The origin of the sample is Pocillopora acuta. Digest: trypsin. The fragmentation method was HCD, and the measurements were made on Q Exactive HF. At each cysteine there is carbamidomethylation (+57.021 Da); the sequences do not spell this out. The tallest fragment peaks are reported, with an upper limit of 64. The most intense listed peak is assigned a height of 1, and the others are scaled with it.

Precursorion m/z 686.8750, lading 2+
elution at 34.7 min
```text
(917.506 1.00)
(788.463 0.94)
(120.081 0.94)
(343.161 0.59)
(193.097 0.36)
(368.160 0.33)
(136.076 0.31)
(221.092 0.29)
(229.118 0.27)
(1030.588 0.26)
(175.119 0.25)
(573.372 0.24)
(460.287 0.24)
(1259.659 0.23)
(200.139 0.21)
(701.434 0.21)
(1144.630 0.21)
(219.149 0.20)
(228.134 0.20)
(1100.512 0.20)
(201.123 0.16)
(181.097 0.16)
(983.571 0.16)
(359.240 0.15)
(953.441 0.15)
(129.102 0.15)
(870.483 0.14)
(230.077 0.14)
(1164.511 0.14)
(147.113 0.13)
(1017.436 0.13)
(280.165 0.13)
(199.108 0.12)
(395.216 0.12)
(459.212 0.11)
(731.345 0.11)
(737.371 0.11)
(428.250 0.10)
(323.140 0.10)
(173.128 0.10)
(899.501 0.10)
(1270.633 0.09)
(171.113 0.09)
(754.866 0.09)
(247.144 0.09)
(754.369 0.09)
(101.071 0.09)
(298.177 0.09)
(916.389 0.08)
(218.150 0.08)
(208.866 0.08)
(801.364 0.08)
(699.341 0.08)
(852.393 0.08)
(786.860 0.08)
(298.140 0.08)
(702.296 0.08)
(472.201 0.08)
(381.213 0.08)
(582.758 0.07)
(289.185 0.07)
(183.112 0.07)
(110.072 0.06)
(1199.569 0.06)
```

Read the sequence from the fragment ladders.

From precursor m/z 686.8750 and charge 2+, the neutral mass comes to 1371.735 Da.

The y series goes from the C-terminus, and its starting value is water plus a proton (19.018):
y1 175.119: +156.101 = R
y3 359.240: +184.121 = a gap that fits A + L/I (order open)
y4 460.287: +101.047 = T
y5 573.372: +113.085 = L/I
y6 701.434: +128.062 = Q
y7 788.463: +87.029 = S
y8 917.506: +129.043 = E
y9 1030.588: +113.082 = L/I
y10 1144.630: +114.042 = N
y11 1259.659: +115.029 = D
Going from the last y ion to the whole peptide (MH+): 113.08 = L/I

The b series is read from the N-terminus and starts from a proton (1.007):
b2 229.118: +228.111 = a gap that fits D + L/I, or E + V, or M + P (order open)
b3 343.161: +114.043 = N

Putting the steps together: LDNLESQLT(184.121 Da)R. This is not a full sequence. Read L as L or I.

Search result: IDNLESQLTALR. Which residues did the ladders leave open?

184.121 Da is AL, whose residues add up to 184.121.
The peptide's calculated mass is 1371.736 Da.

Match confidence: 99%
Fragment annotation: y1 = 175.119, y3 = 359.240, y4 = 460.287, y5 = 573.372, y6 = 701.434, y7 = 788.463, y8 = 917.506, y9 = 1030.588, y10 = 1144.630, y11 = 1259.659, b2 = 229.118, b3 = 343.161, y8-18 = 899.501, a2 = 201.123, int(NL-28) = 200.139, int(NL) = 228.134, int(DN) = 230.077, int(DNLE) = 472.201, imm Q = 101.071
Further peaks fit a co-eluting peptide: GYFVQPTVFTDVQDHM(+15.99)R (3+), giving b2 = 221.092, b3 = 368.160, y3 = 459.212, y5 = 702.296, y6 = 801.364, y7 = 916.389, y8 = 1017.436, y9 = 1164.511